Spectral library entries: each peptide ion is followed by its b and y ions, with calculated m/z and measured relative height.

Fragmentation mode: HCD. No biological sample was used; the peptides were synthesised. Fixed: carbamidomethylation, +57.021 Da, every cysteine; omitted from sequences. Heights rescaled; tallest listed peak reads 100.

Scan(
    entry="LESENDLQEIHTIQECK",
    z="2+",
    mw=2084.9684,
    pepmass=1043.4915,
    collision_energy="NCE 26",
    peak_list={
    243.134: (25, "b2"),
    307.143: (50, "y2"),
    436.186: (25, "y3"),
    564.245: (62, "y4"),
    677.329: (25, "y5"),
    688.278: (25, "b6"),
    778.376: (50, "y6"),
    814.391: (25, "y13++"),
    915.435: (100, "y7"),
    922.428: (100, "y15++"),
    986.949: (25, "y16++"),
    1028.519: (38, "y8"),
    1058.464: (25, "b9"),
    1157.562: (50, "y9"),
    1171.548: (12, "b10"),
    1285.620: (50, "y10"),
    1308.607: (25, "b11"),
    1398.705: (38, "y11"),
    1513.732: (12, "y12"),
    1522.738: (25, "b13"),
    1650.797: (25, "b14"),
    1779.840: (12, "b15")
}
)

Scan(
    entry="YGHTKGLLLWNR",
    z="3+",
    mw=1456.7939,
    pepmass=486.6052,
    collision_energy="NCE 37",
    peak_list={
    175.119: (23, "y1"),
    221.092: (3, "b2"),
    238.124: (1, "y3++"),
    289.162: (20, "y2"),
    294.666: (2, "y4++"),
    358.151: (14, "b3"),
    379.203: (3, "b7++"),
    435.745: (2, "b8++"),
    459.199: (8, "b4"),
    475.241: (100, "y3"),
    587.294: (3, "b5"),
    588.325: (81, "y4"),
    644.315: (8, "b6"),
    647.873: (1, "y11++"),
    701.409: (22, "y5"),
    757.399: (10, "b7"),
    814.493: (3, "y6"),
    870.483: (4, "b8"),
    871.515: (14, "y7"),
    999.610: (5, "y8"),
    1100.657: (5, "y9")
}
)

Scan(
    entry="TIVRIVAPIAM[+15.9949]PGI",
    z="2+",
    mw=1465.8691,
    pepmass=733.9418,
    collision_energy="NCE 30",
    peak_list={
    189.123: (2, "y2"),
    215.139: (1, "b2"),
    286.176: (100, "y3"),
    377.253: (2, "b7++"),
    425.779: (8, "b8++"),
    433.212: (6, "y4"),
    470.309: (1, "b4"),
    482.321: (4, "b9++"),
    517.840: (6, "b10++"),
    591.357: (2, "b11++"),
    682.461: (7, "b6"),
    714.385: (5, "y7"),
    753.498: (14, "b7"),
    785.423: (2, "y8"),
    963.635: (7, "b9"),
    1034.672: (9, "b10"),
    1181.708: (36, "b11")
}
)

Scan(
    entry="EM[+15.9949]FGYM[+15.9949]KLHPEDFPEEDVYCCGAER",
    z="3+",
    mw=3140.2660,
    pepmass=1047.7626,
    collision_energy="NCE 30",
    peak_list={
    175.119: (30, "y1"),
    277.085: (43, "b2"),
    304.162: (7, "y2"),
    424.154: (11, "b3"),
    432.220: (16, "y4"),
    585.260: (10, "b9++"),
    592.251: (26, "y5"),
    698.307: (6, "b11++"),
    742.793: (50, "y12++"),
    752.281: (48, "y6"),
    755.821: (17, "b12++"),
    816.327: (20, "y13++"),
    915.345: (82, "y7"),
    919.369: (5, "b7"),
    986.888: (36, "y16++"),
    1014.413: (61, "y8"),
    1032.453: (17, "b8"),
    1055.417: (16, "y17++"),
    1064.437: (6, "b17++"),
    1129.440: (37, "y9"),
    1169.512: (23, "b9"),
    1176.007: (6, "y19++"),
    1258.483: (33, "y10"),
    1359.567: (7, "y22++"),
    1387.525: (22, "y11"),
    1484.578: (100, "y12"),
    1631.646: (20, "y13"),
    1746.673: (11, "y14")
}
)

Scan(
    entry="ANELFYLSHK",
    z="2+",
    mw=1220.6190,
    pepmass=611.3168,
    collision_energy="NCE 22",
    peak_list={
    147.113: (13, "y1"),
    186.087: (64, "b2"),
    284.172: (14, "y2"),
    315.130: (100, "b3"),
    371.204: (39, "y3"),
    397.713: (1, "y6++"),
    428.214: (41, "b4"),
    454.255: (4, "y7++"),
    484.288: (25, "y4"),
    518.777: (42, "y8++"),
    575.282: (16, "b5"),
    575.798: (39, "y9++"),
    647.351: (61, "y5"),
    738.346: (5, "b6"),
    794.420: (90, "y6"),
    851.430: (4, "b7"),
    907.504: (41, "y7"),
    938.462: (2, "b8"),
    1036.546: (27, "y8"),
    1075.521: (4, "b9")
}
)

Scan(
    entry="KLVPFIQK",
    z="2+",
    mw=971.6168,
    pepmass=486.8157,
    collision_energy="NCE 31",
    peak_list={
    147.113: (9, "y1"),
    242.186: (5, "b2"),
    275.171: (15, "y2"),
    341.255: (17, "b3"),
    388.255: (10, "y3"),
    585.376: (8, "b5"),
    632.377: (100, "y5"),
    698.460: (9, "b6"),
    731.445: (42, "y6"),
    844.529: (20, "y7")
}
)

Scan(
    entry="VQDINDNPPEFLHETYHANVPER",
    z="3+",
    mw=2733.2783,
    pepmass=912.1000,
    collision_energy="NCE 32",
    peak_list={
    175.119: (10, "y1"),
    228.134: (29, "b2"),
    343.161: (52, "b3"),
    401.214: (25, "y3"),
    411.714: (2, "y7++"),
    456.245: (4, "b4"),
    500.283: (5, "y4"),
    608.291: (1, "y10++"),
    614.326: (8, "y5"),
    676.821: (8, "y11++"),
    685.363: (13, "y6"),
    733.363: (3, "y12++"),
    806.897: (5, "y13++"),
    822.422: (15, "y7"),
    871.418: (3, "y14++"),
    919.945: (24, "y15++"),
    968.471: (100, "y16++"),
    985.485: (8, "y8"),
    1025.493: (11, "y17++"),
    1083.006: (5, "y18++"),
    1086.533: (14, "y9"),
    1122.506: (1, "b10"),
    1140.027: (9, "y19++"),
    1196.569: (4, "y20++"),
    1215.575: (15, "y10"),
    1254.083: (6, "y21++"),
    1352.634: (19, "y11"),
    1465.718: (6, "y12"),
    1612.787: (3, "y13"),
    1741.829: (1, "y14"),
    1838.882: (5, "y15"),
    1935.935: (2, "y16")
}
)

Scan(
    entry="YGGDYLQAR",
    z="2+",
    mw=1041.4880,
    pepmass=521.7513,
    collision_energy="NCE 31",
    peak_list={
    175.119: (7, "y1"),
    221.092: (31, "b2"),
    246.156: (10, "y2"),
    278.114: (8, "b3"),
    325.685: (1, "y5++"),
    374.215: (23, "y3"),
    393.140: (12, "b4"),
    487.299: (32, "y4"),
    556.204: (1, "b5"),
    650.362: (42, "y5"),
    765.389: (13, "y6"),
    822.410: (50, "y7"),
    879.432: (100, "y8")
}
)

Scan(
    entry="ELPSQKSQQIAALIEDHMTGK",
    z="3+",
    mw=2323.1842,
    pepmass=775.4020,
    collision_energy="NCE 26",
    peak_list={
    243.134: (27, "b2"),
    513.764: (9, "b9++"),
    522.263: (18, "y9++"),
    557.782: (18, "y10++"),
    573.281: (18, "y5"),
    605.825: (18, "b11++"),
    641.344: (27, "b12++"),
    688.308: (9, "y6"),
    697.886: (9, "b13++"),
    817.351: (45, "y7"),
    885.464: (9, "y16++"),
    930.435: (64, "y8"),
    993.010: (18, "y18++"),
    1041.536: (100, "y19++"),
    1043.519: (27, "y9"),
    1114.556: (36, "y10"),
    1185.593: (36, "y11")
}
)